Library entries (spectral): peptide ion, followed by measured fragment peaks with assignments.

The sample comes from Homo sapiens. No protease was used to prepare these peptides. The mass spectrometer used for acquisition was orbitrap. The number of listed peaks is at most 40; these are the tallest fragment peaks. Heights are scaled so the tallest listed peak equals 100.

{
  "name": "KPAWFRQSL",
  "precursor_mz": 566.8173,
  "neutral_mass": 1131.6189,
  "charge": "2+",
  "peak_list": [[110.0714,24],[111.0442,6],[113.0599,4],[120.0808,23,"immonium F"],[129.1023,25],[132.1019,4,"y1"],[133.0859,22],[136.0757,22],[141.1023,9,"internal PA-28"],[155.0702,5],[159.0917,8,"immonium W"],[165.0545,3],[169.0970,7,"internal PA"],[182.0813,5],[195.1224,3],[209.1284,4,"b2-17"],[226.1552,4,"b2"],[239.1494,3],[257.1397,5],[262.1557,5],[279.1819,5,"b3-18"],[283.1445,3],[285.1352,4],[319.1401,5],[355.1763,5,"internal PAW"],[405.1546,6],[452.2504,3],[502.7694,6,"y8(2+)"],[503.2943,4,"y4"],[534.8251,3],[650.3622,12,"y5"],[658.3437,5,"internal PAWFR"],[659.2773,4],[794.3963,5],[822.3392,7],[836.4399,42,"y6"],[891.4485,18],[907.4776,59,"y7"],[987.5052,7,"y8-17"],[1004.5298,100,"y8"]]
}
Chance of being right: 0.99

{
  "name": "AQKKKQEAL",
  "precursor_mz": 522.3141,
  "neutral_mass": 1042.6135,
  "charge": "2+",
  "peak_list": [[110.0713,11],[129.1022,100],[132.1019,30,"y1"],[155.0814,14],[159.1128,10],[166.0497,15],[183.0764,42,"b2-17"],[200.1030,33,"b2"],[201.0870,8,"internal EA"],[203.1391,20,"y2"],[239.1505,13],[240.1346,21],[257.1976,18,"internal KK"],[258.1086,8,"internal QE"],[345.1765,9],[398.7365,7],[412.2427,14,"b7-18(2+)"],[442.2304,8,"y4-18"],[451.1624,19],[495.3405,9],[585.3348,15],[588.3353,23,"y5"],[642.3924,18],[712.4465,7,"b6"],[713.4303,40],[716.4298,34,"y6"],[731.4423,8],[753.4338,12],[778.4570,8],[788.4398,8],[806.4506,17],[824.4663,39,"b7-17"],[841.4905,22,"b7"],[844.5255,51,"y7"],[884.5297,24,"a8"],[912.5259,30,"b8"],[930.5365,18],[954.5561,23],[997.6157,10],[1043.6227,38,"prec"]]
}
Chance of being right: 0.99

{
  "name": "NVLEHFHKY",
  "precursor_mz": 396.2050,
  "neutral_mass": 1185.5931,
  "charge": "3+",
  "peak_list": [[110.0713,100,"immonium H"],[118.0863,25],[120.0808,34,"immonium F"],[127.0866,42],[129.1023,61],[136.0757,79,"immonium Y"],[141.1021,24],[152.0705,23],[165.0545,20],[169.0972,18],[182.0813,17,"y1"],[186.1237,64,"a2"],[189.1236,12],[215.1393,21],[221.1034,12],[249.0985,21,"internal EH-18"],[255.1231,20],[257.1404,10,"internal HF-28"],[266.1613,38,"internal HK"],[267.1095,20,"internal EH"],[285.1349,44,"internal HF"],[293.1498,17,"y2-17"],[310.1760,25,"y2"],[311.1458,10],[380.1932,15,"internal LEH"],[404.1832,18],[413.2296,12,"internal FHK"],[414.1778,10,"internal EHF"],[447.2347,21,"y3"],[487.2472,16,"y7(2+)"],[550.2885,47,"internal HFHK"],[594.3024,12,"y4"],[636.3229,11],[661.3179,29],[679.3301,14],[731.3660,29,"y5"],[791.4019,57],[842.3942,43,"y6-18"],[860.4053,24,"y6"],[1179.6158,10]]
}
Chance of being right: 0.99